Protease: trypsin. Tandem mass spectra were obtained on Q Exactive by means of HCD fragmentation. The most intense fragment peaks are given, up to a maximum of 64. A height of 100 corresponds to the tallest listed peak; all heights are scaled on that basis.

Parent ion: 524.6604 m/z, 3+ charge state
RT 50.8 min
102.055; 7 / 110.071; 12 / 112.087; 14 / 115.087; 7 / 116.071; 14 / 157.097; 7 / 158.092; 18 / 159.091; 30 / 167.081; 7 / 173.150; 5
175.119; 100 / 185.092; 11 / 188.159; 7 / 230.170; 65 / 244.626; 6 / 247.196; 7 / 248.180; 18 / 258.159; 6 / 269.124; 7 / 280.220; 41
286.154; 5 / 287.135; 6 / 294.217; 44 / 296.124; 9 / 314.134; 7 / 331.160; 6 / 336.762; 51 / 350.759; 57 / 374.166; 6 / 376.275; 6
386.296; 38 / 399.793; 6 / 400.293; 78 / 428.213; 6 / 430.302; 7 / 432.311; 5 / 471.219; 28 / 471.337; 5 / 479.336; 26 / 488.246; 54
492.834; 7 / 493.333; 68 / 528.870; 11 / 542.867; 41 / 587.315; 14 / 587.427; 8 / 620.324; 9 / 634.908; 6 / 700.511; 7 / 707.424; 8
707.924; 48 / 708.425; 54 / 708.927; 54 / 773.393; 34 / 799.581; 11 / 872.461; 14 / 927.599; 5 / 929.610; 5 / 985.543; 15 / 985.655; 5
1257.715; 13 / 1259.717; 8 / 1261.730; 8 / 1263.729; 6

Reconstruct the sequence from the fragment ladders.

A precursor at m/z 524.6604 with charge 3+ means a neutral mass of 1570.959 Da.

For the y series, read from the C-terminus and start from water plus a proton (19.018):
y1 175.119: +156.101 = R
y(n) 488.246: +313.127 = an unresolved gap
y(n) 587.315: +99.069 = V
y(n) 773.393: +186.078 = W
y(n) 872.461: +99.068 = V
y(n) 985.543: +113.082 = L/I
What remains between the final y ion and the whole peptide (MH+)? 586.42 = K(+229.16) with the terminal +229.16

b ladder, read from the N-terminal end, beginning with a proton (1.007):
b1 587.427: +586.420 = K(+229.16) with the terminal +229.16
b2 700.511: +113.084 = L/I
b3 799.581: +99.070 = V
b4 985.655: +186.074 = W

Result: [+229.1629]-K[+229.1629]LVWV[313.127 Da]R, incomplete where a mass is shown. L is written for L/I.

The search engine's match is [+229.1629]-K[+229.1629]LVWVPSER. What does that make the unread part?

PSE weighs 313.127, for the gap of 313.127.
The peptide's calculated mass is 1570.960 Da.

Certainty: firm
What each peak is: 102.055 = imm E, 112.087 = imm R-17, 157.097 = int PS-28, 158.092 = y1-17, 159.091 = imm W, 167.081 = int PS-18, 175.119 = y1, 185.092 = int PS, 230.170 = whole tag, 244.626 = y4^2+, 286.154 = y2-18, 287.135 = y2-17, 294.217 = b1^2+, 296.124 = int PSE-18, 314.134 = int PSE, 350.759 = b2^2+, 374.166 = y3-17, 400.293 = b3^2+, 471.219 = y4-17, 488.246 = y4, 493.333 = b4^2+, 542.867 = b5^2+, 587.315 = y5, 587.427 = b1, 634.908 = b7^2+, 700.511 = b2, 773.393 = y6, 799.581 = b3, 872.461 = y7, 985.543 = y8, 985.655 = b4